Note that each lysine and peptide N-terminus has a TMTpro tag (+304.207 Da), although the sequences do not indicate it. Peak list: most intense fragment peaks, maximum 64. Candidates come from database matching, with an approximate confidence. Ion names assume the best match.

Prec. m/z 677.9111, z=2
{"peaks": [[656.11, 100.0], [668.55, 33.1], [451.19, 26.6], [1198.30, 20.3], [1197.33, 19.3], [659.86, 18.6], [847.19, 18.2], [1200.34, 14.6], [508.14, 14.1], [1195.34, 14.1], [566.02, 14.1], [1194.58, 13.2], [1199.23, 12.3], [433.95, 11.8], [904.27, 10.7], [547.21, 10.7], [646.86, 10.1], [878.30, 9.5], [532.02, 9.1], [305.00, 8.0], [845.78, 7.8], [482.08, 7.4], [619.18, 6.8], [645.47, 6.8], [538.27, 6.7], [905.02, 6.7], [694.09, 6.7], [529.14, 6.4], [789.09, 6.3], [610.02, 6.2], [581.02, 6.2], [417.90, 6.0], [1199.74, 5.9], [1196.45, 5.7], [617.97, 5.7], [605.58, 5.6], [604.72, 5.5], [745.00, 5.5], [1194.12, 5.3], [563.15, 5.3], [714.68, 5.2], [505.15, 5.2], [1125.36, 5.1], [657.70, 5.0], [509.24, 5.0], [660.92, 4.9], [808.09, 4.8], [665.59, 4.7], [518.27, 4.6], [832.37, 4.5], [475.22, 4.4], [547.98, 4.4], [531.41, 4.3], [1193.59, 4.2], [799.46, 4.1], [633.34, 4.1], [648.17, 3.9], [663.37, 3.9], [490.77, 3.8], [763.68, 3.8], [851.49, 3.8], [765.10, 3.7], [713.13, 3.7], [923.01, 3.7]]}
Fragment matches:
ion	m/z
parent-H2O^2+	668.55
y1	451.19
b5	847.19
y2	508.14
b1	433.95
b6	904.27
b2	547.21
b2-H2O	529.14
y2 isotope	509.24
Best candidate: ELVNSGK (0.85)
Mods: only the fixed ones; Formula: C47[13C]14H105N11[15N]4O18; Precursor mass error: -2.7 ppm; Share of listed intensity explained: 22%; Bonds covered: 4 of 6; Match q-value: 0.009; Stretches of unproven order: V3-S5

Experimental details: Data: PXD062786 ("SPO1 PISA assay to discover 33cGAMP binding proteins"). Derived from Bacillus phage SPO1. Infected lysate plus ligand (200 µM) heated 48–58 °C; soluble fraction reduced, alkylated, precipitated, trypsin/LysC digested, TMTpro 16-plex labelled, pooled, high-pH fractionated (6); Orbitrap Eclipse with FAIMS, 180-min nanoLC, SPS-MS3 quantification. Sample conditions: material: phage-infected cell lysate; extract: soluble protein after heat treatment (PISA); multiplexed conditions: buffer control, 3′3′-cGAMP 200 µM, 3′3′-cGG 200 µM; heat gradient 48–58 °C. The protease here was trypsin. Data were collected with CID fragmentation on Orbitrap Eclipse. Fragment tolerance: 0.5 m/z.